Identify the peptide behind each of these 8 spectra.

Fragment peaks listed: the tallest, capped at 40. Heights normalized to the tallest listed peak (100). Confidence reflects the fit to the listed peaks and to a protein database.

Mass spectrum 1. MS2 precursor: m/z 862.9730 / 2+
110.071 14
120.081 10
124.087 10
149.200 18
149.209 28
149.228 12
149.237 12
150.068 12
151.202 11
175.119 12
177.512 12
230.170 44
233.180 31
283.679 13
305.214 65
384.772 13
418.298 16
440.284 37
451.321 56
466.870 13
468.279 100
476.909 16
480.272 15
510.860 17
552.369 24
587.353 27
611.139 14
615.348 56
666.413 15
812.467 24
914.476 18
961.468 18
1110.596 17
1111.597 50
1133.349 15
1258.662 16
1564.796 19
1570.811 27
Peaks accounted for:
| m/z | ion |
|---|---|
| 451.321 | y1 |
| 552.369 | y2 |
| 666.413 | y3 |
| 914.476 | y5 |
| 1110.596 | y7 |
| 468.279 | b1 |
| 615.348 | b2 |
| 440.284 | a1 |
| 587.353 | a2 |
| 120.081 | immonium F |
| 305.214 | whole tag |
Peptide call: [+304.2071]-YFPVC[+45.9877]VNTK[+304.2071] - fairly confident, 90%
Species: Mus musculus; Neutral mass: 1723.931 Da

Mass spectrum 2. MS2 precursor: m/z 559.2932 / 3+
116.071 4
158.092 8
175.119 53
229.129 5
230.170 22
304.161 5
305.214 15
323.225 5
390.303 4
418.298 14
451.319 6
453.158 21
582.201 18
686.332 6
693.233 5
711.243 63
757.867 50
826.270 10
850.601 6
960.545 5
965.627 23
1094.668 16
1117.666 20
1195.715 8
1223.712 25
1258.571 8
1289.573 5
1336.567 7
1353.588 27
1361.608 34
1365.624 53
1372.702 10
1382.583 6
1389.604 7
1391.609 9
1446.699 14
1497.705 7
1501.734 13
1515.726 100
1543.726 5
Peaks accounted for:
| m/z | ion |
|---|---|
| 175.119 | y1 |
| 304.161 | y2 |
| 453.158 | y3 |
| 582.201 | y4 |
| 711.243 | y5 |
| 826.270 | y6 |
| 1258.571 | y7 |
| 418.298 | b1 |
| 850.601 | b2 |
| 965.627 | b3 |
| 1094.668 | b4 |
| 1223.712 | b5 |
| 1372.702 | b6 |
| 158.092 | y1-NH3 |
| 693.233 | y5-H2O |
| 390.303 | a1 |
| 1195.715 | a5 |
| 305.214 | whole tag |
Peptide call: [+304.2071]-LK[+304.2071]DEEC[+45.9877]ER - fairly confident, 90%
Neutral mass: 1674.858 Da

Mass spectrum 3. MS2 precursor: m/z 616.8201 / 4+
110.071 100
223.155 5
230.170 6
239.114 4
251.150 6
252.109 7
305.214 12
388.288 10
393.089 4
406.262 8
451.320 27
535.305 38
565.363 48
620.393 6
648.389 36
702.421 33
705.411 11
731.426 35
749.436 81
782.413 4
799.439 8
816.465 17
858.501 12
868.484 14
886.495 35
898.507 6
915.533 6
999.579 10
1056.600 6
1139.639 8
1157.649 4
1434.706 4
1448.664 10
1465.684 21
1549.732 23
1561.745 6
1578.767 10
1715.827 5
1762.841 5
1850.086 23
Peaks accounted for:
| m/z | ion |
|---|---|
| 451.320 | y1 |
| 565.363 | y2 |
| 702.421 | y3 |
| 816.465 | y4 |
| 915.533 | y5 |
| 1465.684 | y10 |
| 1578.767 | y11 |
| 1715.827 | y12 |
| 406.262 | b1 |
| 535.305 | b2 |
| 648.389 | b3 |
| 749.436 | b4 |
| 886.495 | b5 |
| 999.579 | b6 |
| 1056.600 | b7 |
| 1157.649 | b8 |
| 1434.706 | b10 |
| 1549.732 | b11 |
| 1762.841 | b13 |
| 799.439 | y4-NH3 |
| 898.507 | y5-NH3 |
| 1448.664 | y10-NH3 |
| 1561.745 | y11-NH3 |
| 731.426 | b4-H2O |
| 868.484 | b5-H2O |
| 1139.639 | b8-H2O |
| 620.393 | a3 |
| 858.501 | a5 |
| 223.155 | internal HL-CO |
| 239.114 | internal TH |
| 251.150 | internal HL |
| 252.109 | internal NH |
| 393.089 | internal C[+45.9877]QD |
| 110.071 | immonium H |
| 305.214 | whole tag |
Peptide call: [+304.2071]-TEITHLGTC[+45.9877]QDVNHNK[+304.2071] - fairly confident, 90%
Species: Mus musculus; Neutral mass: 2463.251 Da

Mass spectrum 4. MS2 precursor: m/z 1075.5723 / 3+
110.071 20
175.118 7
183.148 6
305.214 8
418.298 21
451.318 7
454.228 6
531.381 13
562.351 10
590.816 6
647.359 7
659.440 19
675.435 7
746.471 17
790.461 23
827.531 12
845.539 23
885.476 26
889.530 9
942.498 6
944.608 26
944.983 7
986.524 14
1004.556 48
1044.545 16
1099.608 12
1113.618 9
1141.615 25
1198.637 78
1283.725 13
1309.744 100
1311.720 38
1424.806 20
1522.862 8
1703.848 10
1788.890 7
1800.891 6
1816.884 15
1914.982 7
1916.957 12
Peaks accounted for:
| m/z | ion |
|---|---|
| 175.118 | y1 |
| 885.476 | y9 |
| 986.524 | y10 |
| 1099.608 | y11 |
| 1309.744 | y13 |
| 1522.862 | y15 |
| 1800.891 | y17 |
| 562.351 | b3 |
| 675.435 | b4 |
| 790.461 | b5 |
| 889.530 | b6 |
| 1004.556 | b7 |
| 1141.615 | b8 |
| 1198.637 | b9 |
| 1311.720 | b10 |
| 1424.806 | b11 |
| 1816.884 | b14 |
| 590.816 | b9-H2O^2+ |
| 647.359 | b10-H2O^2+ |
| 1113.618 | a8 |
| 1283.725 | a10 |
| 1788.890 | a14 |
| 454.228 | internal PAGEV |
| 110.071 | immonium H |
| 305.214 | whole tag |
Peptide call: [+304.2071]-GTVIDVDHGIIC[+45.9877]ENVPIITPAGEVVASR - fairly confident, 90%
Species: Mus musculus; Neutral mass: 3223.695 Da

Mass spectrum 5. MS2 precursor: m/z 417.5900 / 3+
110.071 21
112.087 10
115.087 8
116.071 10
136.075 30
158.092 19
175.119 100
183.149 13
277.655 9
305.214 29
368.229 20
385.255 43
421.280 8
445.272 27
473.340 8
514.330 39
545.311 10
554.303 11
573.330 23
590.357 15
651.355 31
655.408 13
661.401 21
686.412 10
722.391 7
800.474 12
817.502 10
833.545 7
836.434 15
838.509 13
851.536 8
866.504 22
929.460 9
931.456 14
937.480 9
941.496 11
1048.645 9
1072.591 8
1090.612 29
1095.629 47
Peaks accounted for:
| m/z | ion |
|---|---|
| 175.119 | y1 |
| 385.255 | y3 |
| 661.401 | y5 |
| 817.502 | y6 |
| 590.357 | b2 |
| 866.504 | b4 |
| 158.092 | y1-NH3 |
| 368.229 | y3-NH3 |
| 800.474 | y6-NH3 |
| 573.330 | b2-NH3 |
| 686.412 | b3-NH3 |
| 838.509 | a4 |
| 112.087 | immonium R-NH3 |
| 136.075 | immonium Y |
| 305.214 | whole tag |
Peptide call: [+304.2071]-ERLYPLR - fairly confident, 95%
Theoretical neutral mass: 1249.7467 Da; Explained intensity: 50%; Species: Mus musculus; Neutral mass: 1249.748 Da

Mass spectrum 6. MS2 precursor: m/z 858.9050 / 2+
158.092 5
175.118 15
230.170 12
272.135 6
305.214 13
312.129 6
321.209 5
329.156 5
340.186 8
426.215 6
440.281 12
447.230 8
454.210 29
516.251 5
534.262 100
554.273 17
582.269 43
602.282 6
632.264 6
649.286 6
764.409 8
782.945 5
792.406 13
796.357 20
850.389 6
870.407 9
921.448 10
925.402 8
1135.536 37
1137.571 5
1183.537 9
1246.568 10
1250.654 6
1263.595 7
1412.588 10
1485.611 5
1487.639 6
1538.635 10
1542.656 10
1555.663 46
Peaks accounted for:
| m/z | ion |
|---|---|
| 175.118 | y1 |
| 447.230 | y4 |
| 534.262 | y5 |
| 649.286 | y6 |
| 796.357 | y7 |
| 925.402 | y8 |
| 1135.536 | y10 |
| 1263.595 | y11 |
| 454.210 | b1 |
| 582.269 | b2 |
| 792.406 | b4 |
| 921.448 | b5 |
| 1183.537 | b7 |
| 158.092 | y1-NH3 |
| 272.135 | y2-NH3 |
| 329.156 | y3-NH3 |
| 516.251 | y5-H2O |
| 632.264 | y6-NH3 |
| 1246.568 | y11-NH3 |
| 426.215 | a1 |
| 554.273 | a2 |
| 764.409 | a4 |
| 850.389 | p-NH3^2+ |
| 340.186 | internal PIE |
| 602.282 | internal PIEFD |
| 305.214 | whole tag |
Peptide call: [+304.2071]-C[+45.9877]QPIEFDSTGNR - fairly confident, 90%
Species: Mus musculus; Neutral mass: 1715.795 Da

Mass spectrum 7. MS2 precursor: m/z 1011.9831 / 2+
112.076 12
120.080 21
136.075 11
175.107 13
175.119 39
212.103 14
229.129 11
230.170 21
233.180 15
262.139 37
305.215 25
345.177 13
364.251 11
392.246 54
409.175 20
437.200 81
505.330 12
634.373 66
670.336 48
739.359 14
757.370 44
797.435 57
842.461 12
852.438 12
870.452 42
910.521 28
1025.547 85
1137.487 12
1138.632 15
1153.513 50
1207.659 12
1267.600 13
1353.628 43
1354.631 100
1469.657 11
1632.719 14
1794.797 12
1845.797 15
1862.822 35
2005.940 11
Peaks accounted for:
| m/z | ion |
|---|---|
| 175.119 | y1 |
| 437.200 | y3 |
| 1153.513 | y10 |
| 1353.628 | y12 |
| 392.246 | b1 |
| 670.336 | b3 |
| 757.370 | b4 |
| 870.452 | b5 |
| 739.359 | b4-H2O |
| 852.438 | b5-H2O |
| 364.251 | a1 |
| 842.461 | a5 |
| 212.103 | internal PN |
| 120.080 | immonium F |
| 136.075 | immonium Y |
| 305.215 | whole tag |
Peptide call: [+304.2071]-SYDSLPNFTAADC[+45.9877]LR - fairly confident, 90%
Species: Mus musculus; Neutral mass: 2021.952 Da

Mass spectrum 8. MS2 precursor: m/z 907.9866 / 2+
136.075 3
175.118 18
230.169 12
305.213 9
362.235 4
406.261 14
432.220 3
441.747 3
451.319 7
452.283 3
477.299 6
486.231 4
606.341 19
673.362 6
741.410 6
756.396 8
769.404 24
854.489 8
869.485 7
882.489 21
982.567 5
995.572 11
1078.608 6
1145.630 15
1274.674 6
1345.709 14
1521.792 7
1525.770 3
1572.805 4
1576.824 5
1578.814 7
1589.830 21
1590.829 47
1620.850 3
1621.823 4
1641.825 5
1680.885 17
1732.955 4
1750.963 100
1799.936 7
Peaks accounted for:
| m/z | ion |
|---|---|
| 175.118 | y1 |
| 432.220 | y3 |
| 673.362 | y5 |
| 406.261 | b1 |
| 477.299 | b2 |
| 606.341 | b3 |
| 769.404 | b4 |
| 882.489 | b5 |
| 995.572 | b6 |
| 756.396 | y6-CH4SO |
| 869.485 | y7-CH4SO |
| 982.567 | y8-CH4SO |
| 1145.630 | y9-CH4SO |
| 1274.674 | y10-CH4SO |
| 1345.709 | y11-CH4SO |
| 1078.608 | b7-CH4SO |
| 741.410 | a4 |
| 854.489 | a5 |
| 136.075 | immonium Y |
| 305.213 | whole tag |
Peptide call: [+304.2071]-TAEYILM[+15.9949]LQQER - confident, 99%
Theoretical neutral mass: 1813.9569 Da; Explained intensity: 44%; Species: Mus musculus; Neutral mass: 1813.959 Da

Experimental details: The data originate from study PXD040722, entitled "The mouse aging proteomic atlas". Taxonomy: Mus musculus. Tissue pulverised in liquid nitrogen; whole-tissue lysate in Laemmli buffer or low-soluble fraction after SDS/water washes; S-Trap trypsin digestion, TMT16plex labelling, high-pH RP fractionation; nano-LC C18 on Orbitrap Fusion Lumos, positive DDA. The peptides result from digestion with trypsin. Spectra were acquired on Orbitrap Fusion Lumos.